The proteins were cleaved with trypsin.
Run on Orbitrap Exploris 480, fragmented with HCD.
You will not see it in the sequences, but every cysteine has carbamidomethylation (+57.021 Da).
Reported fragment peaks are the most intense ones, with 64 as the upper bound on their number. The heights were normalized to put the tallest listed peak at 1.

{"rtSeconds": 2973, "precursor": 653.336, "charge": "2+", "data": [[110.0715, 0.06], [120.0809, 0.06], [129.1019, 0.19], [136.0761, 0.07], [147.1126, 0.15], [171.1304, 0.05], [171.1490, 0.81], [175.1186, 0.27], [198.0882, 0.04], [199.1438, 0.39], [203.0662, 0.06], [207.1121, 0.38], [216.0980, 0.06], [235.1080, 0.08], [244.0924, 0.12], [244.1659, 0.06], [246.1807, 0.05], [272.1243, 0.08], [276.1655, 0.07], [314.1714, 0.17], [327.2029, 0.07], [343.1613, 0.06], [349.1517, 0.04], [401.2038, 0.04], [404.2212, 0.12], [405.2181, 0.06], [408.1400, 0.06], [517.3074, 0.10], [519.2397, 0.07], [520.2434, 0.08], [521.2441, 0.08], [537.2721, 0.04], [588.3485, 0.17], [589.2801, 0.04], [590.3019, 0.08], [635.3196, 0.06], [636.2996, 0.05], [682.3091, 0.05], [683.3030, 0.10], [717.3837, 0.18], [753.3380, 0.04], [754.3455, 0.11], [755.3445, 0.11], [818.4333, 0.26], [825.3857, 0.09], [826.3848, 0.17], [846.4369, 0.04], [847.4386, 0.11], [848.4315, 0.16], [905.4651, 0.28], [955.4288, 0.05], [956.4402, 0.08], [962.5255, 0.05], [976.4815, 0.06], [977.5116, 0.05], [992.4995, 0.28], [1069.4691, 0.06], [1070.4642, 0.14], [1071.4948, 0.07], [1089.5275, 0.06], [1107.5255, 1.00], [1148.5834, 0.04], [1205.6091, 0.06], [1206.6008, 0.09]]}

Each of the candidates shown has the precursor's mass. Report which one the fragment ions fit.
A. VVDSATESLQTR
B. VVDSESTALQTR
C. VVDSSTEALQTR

Best fit: C
Tally of matched b and y ions: 11 for A, 12 for B and 15 for C.

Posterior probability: 99%
Peak labels: 171.1490 (a2); 175.1186 (y1); 199.1438 (b2); 203.0662 (DS internal); 276.1655 (y2); 314.1714 (b3); 401.2038 (b4); 404.2212 (y3); 517.3074 (y4); 588.3485 (y5); 589.2801 (b6); 717.3837 (y6); 818.4333 (y7); 905.4651 (y8); 992.4995 (y9); 1089.5275 (y10-H2O); 1107.5255 (y10); 1206.6008 (y11)